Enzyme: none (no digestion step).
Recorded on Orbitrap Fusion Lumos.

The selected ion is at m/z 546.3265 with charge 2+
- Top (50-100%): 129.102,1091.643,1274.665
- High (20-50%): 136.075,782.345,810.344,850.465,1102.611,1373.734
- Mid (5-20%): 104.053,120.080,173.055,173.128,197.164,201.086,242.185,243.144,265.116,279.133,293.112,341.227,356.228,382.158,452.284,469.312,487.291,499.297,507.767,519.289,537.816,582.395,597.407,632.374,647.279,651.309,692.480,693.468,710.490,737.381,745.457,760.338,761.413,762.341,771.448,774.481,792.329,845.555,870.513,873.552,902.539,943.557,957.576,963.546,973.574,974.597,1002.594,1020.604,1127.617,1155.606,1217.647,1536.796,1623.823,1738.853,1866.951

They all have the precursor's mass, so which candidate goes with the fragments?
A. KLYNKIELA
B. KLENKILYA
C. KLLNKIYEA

Answer C: KLLNKIYEA. Matched b and y ions: 5 for A, 5 for B and 10 for C.

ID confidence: 99%
Assignments: p (1091.643), immonium Y (136.075), y7 (850.465), y2-18 (201.086), y8 (963.546), a8 (974.597), a7 (845.555), b4 (469.312), b6 (710.490), p-17^2 (537.816), b8 (1002.594), b7 (873.552), int(LNK) (356.228), b6-18 (692.480), y6 (737.381), b2 (242.185), b5 (597.407), y3 (382.158), b6-17 (693.468), b4-17 (452.284), int(NKIY) (519.289)